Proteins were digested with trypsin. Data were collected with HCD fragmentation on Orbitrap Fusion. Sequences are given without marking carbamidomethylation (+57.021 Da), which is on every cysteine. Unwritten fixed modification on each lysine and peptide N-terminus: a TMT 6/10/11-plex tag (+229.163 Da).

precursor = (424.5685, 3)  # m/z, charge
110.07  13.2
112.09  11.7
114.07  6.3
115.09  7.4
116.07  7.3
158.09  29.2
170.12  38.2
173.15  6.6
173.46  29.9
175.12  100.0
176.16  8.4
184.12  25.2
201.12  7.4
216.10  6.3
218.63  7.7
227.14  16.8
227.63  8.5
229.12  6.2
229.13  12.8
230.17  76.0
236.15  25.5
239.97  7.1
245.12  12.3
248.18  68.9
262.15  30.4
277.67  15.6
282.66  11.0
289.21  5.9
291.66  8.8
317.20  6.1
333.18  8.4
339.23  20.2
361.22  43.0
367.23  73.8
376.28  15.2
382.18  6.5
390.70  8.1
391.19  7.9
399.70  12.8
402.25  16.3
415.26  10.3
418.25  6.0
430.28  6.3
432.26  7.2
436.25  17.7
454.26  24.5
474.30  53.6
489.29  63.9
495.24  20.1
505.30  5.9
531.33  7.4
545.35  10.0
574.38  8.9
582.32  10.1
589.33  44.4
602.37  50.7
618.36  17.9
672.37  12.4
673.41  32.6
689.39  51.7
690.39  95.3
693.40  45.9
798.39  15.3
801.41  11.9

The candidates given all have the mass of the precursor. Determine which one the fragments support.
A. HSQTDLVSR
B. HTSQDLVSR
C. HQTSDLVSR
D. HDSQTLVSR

A fits best. Ion matches (b and y): 13 for A, 9 for B, 9 for C and 8 for D.

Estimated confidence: 99%
Labelled peaks:
H immonium 110.07
R-NH3 immonium 112.09
y1-NH3 158.09
y1 175.12
b1(2+) 184.12
DL-CO internal 201.12
SQ internal 216.10
b2-H2O(2+) 218.63
b2(2+) 227.63
DL internal 229.12
tag ion 230.17
y2-NH3 245.12
y2 262.15
b3-H2O(2+) 282.66
b3(2+) 291.66
b4-H2O(2+) 333.18
a1 339.23
y3 361.22
b1 367.23
b5-H2O(2+) 390.70
b5-NH3(2+) 391.19
b5(2+) 399.70
b2-H2O 436.25
b2 454.26
y4 474.30
b3 582.32
y5 589.33
y6-H2O 672.37
b5 798.39
y7-NH3 801.41